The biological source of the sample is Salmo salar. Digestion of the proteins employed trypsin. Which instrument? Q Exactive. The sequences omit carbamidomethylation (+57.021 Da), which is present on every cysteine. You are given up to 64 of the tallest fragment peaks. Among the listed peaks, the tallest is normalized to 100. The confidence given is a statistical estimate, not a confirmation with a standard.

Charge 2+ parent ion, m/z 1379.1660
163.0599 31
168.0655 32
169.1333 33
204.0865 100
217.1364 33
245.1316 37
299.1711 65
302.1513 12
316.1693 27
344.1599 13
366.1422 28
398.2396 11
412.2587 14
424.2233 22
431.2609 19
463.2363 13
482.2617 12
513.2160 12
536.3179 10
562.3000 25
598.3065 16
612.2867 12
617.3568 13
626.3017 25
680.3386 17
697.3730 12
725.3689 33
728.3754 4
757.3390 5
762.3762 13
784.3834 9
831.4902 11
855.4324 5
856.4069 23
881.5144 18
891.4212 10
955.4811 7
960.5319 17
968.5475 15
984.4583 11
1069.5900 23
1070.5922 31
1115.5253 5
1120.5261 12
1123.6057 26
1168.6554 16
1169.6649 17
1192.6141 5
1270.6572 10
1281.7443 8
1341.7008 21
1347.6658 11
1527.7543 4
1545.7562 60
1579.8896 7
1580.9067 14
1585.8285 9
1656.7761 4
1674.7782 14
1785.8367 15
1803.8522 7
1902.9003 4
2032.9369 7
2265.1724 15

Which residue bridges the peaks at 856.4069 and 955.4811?
Taking the difference yields 99.0742, in agreement with valine (V), residue mass 99.0684.

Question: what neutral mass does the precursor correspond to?
Neutral mass: 2756.317 Da; formula: (m/z − 1.00728) × 2.

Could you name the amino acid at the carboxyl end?
Lysine (K)

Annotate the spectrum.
[(302.1513, "internal MAV"), (424.2233, "b3"), (431.2609, "y4"), (562.3000, "y5"), (598.3065, "a5"), (626.3017, "b5"), (697.3730, "a6"), (725.3689, "b6"), (762.3762, "y7"), (856.4069, "b7"), (891.4212, "y8"), (955.4811, "b8"), (1120.5261, "y10"), (1347.6658, "y13"), (1527.7543, "y15-H2O"), (1545.7562, "y15"), (1656.7761, "y16-H2O"), (1674.7782, "y16"), (1785.8367, "y17-NH3"), (2032.9369, "y19")]

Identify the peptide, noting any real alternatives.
{"FLYMAVMVQEPTGGITQEAEMANVK": "very high"}

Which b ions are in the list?
b3, b5, b6, b7 and b8.

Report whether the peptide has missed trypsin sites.
Zero.